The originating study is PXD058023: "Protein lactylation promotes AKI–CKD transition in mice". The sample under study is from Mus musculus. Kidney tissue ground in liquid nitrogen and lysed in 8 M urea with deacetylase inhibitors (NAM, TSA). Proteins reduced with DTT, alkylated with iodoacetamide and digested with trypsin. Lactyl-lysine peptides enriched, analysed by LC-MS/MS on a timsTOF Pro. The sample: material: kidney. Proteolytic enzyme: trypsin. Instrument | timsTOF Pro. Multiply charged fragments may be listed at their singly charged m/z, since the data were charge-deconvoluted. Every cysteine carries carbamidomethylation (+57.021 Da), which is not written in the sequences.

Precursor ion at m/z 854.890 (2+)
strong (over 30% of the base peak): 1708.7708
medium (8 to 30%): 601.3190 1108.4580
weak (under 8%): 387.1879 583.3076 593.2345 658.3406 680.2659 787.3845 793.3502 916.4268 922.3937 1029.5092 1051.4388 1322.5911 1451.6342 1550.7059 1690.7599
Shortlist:
  SAVEK(+86.04)GEELSCEER (confidence 0.90)
Elemental formula: C68H113N19O30S
Cleavages seen: 9 of 13
Precursor neutral mass: 1707.765 Da
Fragment assignments: 387.1879 = b4, 583.3076 = b5-H2O, 593.2345 = y4, 601.3190 = b5, 658.3406 = b6, 680.2659 = y5, 787.3845 = b7, 793.3502 = y6, 916.4268 = b8, 922.3937 = y7, 1029.5092 = b9, 1051.4388 = y8, 1108.4580 = y9, 1322.5911 = y10, 1451.6342 = y11, 1550.7059 = y12, 1708.7708 = prec